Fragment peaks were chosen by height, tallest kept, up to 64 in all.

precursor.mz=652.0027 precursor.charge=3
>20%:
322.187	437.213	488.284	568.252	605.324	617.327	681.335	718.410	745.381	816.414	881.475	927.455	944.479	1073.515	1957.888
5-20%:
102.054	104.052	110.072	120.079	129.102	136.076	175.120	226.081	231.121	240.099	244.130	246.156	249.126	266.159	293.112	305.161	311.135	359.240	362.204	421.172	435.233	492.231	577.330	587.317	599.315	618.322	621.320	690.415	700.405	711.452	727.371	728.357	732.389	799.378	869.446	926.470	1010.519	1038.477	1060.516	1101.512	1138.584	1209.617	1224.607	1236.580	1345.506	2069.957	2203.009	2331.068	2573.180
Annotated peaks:
816.414: y7
745.381: y6
617.327: y5
718.410: b6
944.479: y8
488.284: y4
881.475: b7
605.324: b5
927.455: y8-NH3
1073.515: y9
728.357: y6-NH3
136.076: Y immonium
1010.519: b8
359.240: y3
246.156: y2
175.120: y1
700.405: b6-H2O
362.204: int. TFL
421.172: int. YEQ
293.112: int. YE
1236.580: y10
727.371: y6-H2O
690.415: a6
599.315: y5-H2O
926.470: y8-H2O
587.317: b5-H2O
1138.584: b9
102.054: E immonium
120.079: F immonium
1209.617: b10
244.130: b2
Top hit: DKTFLLYEQAQEEIAR - 0.99
PTMs: none
From protein: Testis specific 10 (TSGA10, A0A8D1HWX1)
Position in protein: 256-271
Species: Sus scrofa
Neutral mass: 1952.986 Da
Order not shown by the fragments: D1-K2, T3-L5

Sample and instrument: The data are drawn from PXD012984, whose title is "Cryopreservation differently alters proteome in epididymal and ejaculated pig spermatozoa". The sample is from Sus scrofa domesticus. Proteins were subjected to digestion with trypsin. The peptides were measured on TripleTOF 5600.